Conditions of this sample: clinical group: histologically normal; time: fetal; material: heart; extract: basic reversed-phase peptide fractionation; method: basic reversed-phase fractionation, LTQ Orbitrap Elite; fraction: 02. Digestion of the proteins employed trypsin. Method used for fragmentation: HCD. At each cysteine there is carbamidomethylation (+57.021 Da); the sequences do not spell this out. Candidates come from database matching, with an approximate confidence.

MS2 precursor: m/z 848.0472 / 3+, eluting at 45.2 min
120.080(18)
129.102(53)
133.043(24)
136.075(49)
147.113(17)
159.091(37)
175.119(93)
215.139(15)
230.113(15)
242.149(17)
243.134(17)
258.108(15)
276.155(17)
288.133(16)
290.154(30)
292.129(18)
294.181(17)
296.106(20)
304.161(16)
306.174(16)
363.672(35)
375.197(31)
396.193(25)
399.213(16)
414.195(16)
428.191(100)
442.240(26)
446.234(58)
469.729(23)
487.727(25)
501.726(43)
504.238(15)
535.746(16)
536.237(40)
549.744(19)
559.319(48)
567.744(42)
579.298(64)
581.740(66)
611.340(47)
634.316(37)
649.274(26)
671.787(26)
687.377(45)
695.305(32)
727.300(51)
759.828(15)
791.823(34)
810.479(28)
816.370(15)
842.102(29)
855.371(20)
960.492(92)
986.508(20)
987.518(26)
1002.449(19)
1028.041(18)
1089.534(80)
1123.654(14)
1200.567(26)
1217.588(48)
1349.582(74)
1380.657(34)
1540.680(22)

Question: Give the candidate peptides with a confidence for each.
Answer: DRVAHM[Oxidation]EFCYQELCQLAAER
Confidence: secure
Other possibilities: none close

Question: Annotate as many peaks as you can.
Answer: 120.080 [immonium F]; 133.043 [immonium C(cam)]; 136.075 [immonium Y]; 175.119 [y1+]; 215.139 [int EL-CO]; 230.113 [int QE-CO]; 242.149 [int QL]; 243.134 [int EL]; 258.108 [int QE]; 290.154 [b5++]; 292.129 [int YQ]; 304.161 [y2+]; 363.672 [b6++]; 375.197 [y3+]; 428.191 [b7++]; 442.240 [b4+]; 446.234 [y4+]; 501.726 [b8++]; 559.319 [y5+]; 579.298 [b5+]; 581.740 [b9++]; 687.377 [y6+]; 727.300 [b11++]; 791.823 [b12++]; 855.371 [b7+]; 960.492 [y8+]; 1002.449 [b8+]; 1089.534 [y9+]; 1200.567 [y10-NH3+]; 1217.588 [y10+]; 1380.657 [y11+]; 1540.680 [y12+]